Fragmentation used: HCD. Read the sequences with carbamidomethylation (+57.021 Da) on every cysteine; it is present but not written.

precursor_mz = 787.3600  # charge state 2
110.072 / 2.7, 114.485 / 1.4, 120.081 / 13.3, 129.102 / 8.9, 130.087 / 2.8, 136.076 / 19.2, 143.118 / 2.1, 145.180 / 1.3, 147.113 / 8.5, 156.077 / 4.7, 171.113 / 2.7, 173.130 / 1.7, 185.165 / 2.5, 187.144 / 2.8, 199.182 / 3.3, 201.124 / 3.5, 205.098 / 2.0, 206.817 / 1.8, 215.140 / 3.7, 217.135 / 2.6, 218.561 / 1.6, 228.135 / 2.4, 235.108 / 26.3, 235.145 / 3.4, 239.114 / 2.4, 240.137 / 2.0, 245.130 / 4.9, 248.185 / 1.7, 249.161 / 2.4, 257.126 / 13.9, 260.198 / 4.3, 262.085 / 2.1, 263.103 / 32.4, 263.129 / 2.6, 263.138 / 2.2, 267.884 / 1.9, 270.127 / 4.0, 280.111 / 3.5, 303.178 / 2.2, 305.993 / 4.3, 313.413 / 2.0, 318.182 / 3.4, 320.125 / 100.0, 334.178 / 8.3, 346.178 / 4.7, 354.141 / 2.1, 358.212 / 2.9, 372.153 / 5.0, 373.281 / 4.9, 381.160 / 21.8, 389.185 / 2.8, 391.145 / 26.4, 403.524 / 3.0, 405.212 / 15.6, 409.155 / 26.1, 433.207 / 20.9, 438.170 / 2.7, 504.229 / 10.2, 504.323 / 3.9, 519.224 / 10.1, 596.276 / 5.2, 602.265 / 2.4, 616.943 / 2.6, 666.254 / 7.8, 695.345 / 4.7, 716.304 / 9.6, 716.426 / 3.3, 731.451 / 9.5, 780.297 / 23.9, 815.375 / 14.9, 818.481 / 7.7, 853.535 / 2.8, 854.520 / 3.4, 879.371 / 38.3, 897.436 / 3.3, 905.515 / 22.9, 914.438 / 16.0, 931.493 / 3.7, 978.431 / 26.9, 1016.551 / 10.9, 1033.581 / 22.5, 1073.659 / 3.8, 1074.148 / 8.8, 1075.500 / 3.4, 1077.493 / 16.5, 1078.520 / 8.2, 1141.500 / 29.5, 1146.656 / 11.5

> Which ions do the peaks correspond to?
156.077: y1 | 257.126: y2 | 372.153: y3 | 519.224: y4 | 666.254: y5 | 780.297: y6 | 879.371: y7 | 978.431: y8 | 1141.500: y9 | 263.103: b2 | 320.125: b3 | 433.207: b4 | 596.276: b5 | 695.345: b6 | 239.114: y2-18 | 354.141: y3-18 | 716.304: y6-64 | 815.375: y7-64 | 914.438: y8-64 | 235.108: a2 | 405.212: a4 | 143.118: int GL-28 | 171.113: int GL | 205.098: int FG | 235.145: int YV-28 | 262.085: int NM(ox) | 263.138: int YV | 318.182: int FGL | 334.178: int GLY | 409.155: int NM(ox)F | 110.072: imm. H | 120.081: imm. F | 136.076: imm. Y

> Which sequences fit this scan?
DFGLYVVNM(ox)FDTH (prob. 0.90)

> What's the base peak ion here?
That peak, m/z 320.125, is b3: the first 3 residues (DFG), charge 1+.

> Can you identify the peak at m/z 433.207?
Assignment for m/z 433.207: b4, i.e. the first 4 residues (DFGL), charge 1+.

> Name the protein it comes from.
Exosome complex component 10 (EXOSC10, Q01780), residues 378 to 390.

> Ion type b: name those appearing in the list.
b2, b3, b4, b5 and b6.